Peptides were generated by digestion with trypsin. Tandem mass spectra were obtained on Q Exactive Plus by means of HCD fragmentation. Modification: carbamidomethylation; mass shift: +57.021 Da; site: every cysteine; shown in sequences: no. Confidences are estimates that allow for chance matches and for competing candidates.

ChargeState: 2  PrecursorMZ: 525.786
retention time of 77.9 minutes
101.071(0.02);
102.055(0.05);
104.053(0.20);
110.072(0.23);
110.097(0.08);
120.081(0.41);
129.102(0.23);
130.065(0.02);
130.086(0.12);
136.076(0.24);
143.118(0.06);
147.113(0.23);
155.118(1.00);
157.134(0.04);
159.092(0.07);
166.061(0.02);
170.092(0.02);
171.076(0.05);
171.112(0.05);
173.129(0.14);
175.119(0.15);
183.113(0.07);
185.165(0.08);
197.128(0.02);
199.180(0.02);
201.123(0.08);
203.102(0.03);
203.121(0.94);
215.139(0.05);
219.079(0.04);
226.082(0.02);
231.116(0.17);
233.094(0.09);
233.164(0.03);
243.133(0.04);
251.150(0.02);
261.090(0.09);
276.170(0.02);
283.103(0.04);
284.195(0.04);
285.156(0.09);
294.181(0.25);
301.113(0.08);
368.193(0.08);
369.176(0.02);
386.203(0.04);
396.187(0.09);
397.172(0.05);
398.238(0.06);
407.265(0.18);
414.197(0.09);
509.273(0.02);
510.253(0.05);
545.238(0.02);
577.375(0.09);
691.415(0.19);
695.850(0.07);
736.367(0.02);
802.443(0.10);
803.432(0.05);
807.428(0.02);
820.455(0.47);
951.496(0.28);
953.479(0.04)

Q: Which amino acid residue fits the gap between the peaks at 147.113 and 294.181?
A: Measured gap 147.068 versus residue mass 147.068: a match to phenylalanine (F).

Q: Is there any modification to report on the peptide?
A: The answer is no.

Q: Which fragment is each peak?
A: y1 +K (147.113) | y2 +F (294.181) | y3 +L (407.265) | y5 +GL (577.375) | y6 +N (691.415) | y7 +E (820.455) | y8 +M (951.496) | b2 +VM (231.116) | y1-H2O (129.102) | y1-NH3 (130.086) | y2-H2O (276.170) | y7-H2O (802.443) | y7-NH3 (803.432) | a2 (203.121) | internal-GL-CO (143.118) | internal-GL (171.112) | internal-ME-CO (233.094) | internal-ME (261.090) | internal-ENG-H2O (283.103) | internal-GLL (284.195) | internal-NGL (285.156) | internal-ENG (301.113) | internal-NGLL (398.238) | internal-ENGL (414.197) | immonium E (102.055) | immonium M (104.053) | immonium F (120.081)

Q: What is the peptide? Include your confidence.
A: VMENGLLFK (0.99)

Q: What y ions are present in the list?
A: y1, y2, y3, y5, y6, y7 and y8.

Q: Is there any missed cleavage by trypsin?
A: There are none.

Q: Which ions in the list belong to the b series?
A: b2.

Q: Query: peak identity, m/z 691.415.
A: For m/z 691.415, the assignment is y6: the last 6 residues (NGLLFK), charge 1+.